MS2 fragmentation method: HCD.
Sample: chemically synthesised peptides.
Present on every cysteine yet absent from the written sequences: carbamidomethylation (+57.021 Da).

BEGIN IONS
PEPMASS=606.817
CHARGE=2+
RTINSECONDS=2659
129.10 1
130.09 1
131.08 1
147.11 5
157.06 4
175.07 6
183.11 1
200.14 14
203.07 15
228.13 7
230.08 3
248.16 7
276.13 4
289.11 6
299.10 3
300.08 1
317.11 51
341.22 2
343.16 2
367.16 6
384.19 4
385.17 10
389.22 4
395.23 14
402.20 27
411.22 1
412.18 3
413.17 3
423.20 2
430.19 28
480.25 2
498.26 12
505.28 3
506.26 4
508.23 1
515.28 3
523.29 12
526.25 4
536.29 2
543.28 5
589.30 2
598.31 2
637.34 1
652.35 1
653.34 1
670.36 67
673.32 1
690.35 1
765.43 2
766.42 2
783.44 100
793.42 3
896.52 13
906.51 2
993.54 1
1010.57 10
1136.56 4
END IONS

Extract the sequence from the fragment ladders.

Charge 2+ and m/z 606.817 put the neutral mass of the precursor at 1211.619 Da.

y series from the C-terminal end, starting value H2O + H+ (19.018):
y1 147.11: +128.09 = K
y2 248.16: +101.05 = T
y3 395.23: +147.07 = F
y4 523.29: +128.06 = Q
y5 670.36: +147.07 = F
y6 783.44: +113.08 = L/I
y7 896.52: +113.08 = L/I
y8 1010.57: +114.05 = N
Gap between the last y ion and the whole peptide (MH+): 202.06 = a gap, perhaps D + S

The b ladder begins at 1.007 (a proton) and is read from the N-terminus:
b2 203.07: +202.06 = a gap, perhaps A + M, or D + S
b3 317.11: +114.04 = N
b4 430.19: +113.08 = L/I
b5 543.28: +113.09 = L/I
b6 690.35: +147.07 = F

Result: [202.06]NLLFQFTK, incomplete where a mass is shown. L is written for L/I.

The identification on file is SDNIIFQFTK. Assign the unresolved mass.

202.06: SD, 202.059 by calculation
Peptide mass: 1211.619 Da (calculated).

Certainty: 99%
Interpreted peaks:
y1: 147.11
y2: 248.16
y3: 395.23
y4: 523.29
y5: 670.36
y6: 783.44
y7: 896.52
y8: 1010.57
b2: 203.07
b3: 317.11
b4: 430.19
b5: 543.28
b6: 690.35
y1-H2O: 129.10
y1-NH3: 130.09
y4-H2O: 505.28
y4-NH3: 506.26
y5-H2O: 652.35
y5-NH3: 653.34
y6-H2O: 765.43
y6-NH3: 766.42
y8-NH3: 993.54
b3-H2O: 299.10
b3-NH3: 300.08
b4-H2O: 412.18
b4-NH3: 413.17
b5-NH3: 526.25
b6-NH3: 673.32
a2: 175.07
a3: 289.11
a4: 402.20
a5: 515.28
p-NH3++: 598.31
int. NI-CO: 200.14
int. NI: 228.13
int. DN: 230.08
int. FQ: 276.13
int. NII: 341.22
int. DNI: 343.16
int. IFQ: 389.22
int. FQF: 423.20
int. IFQF: 536.29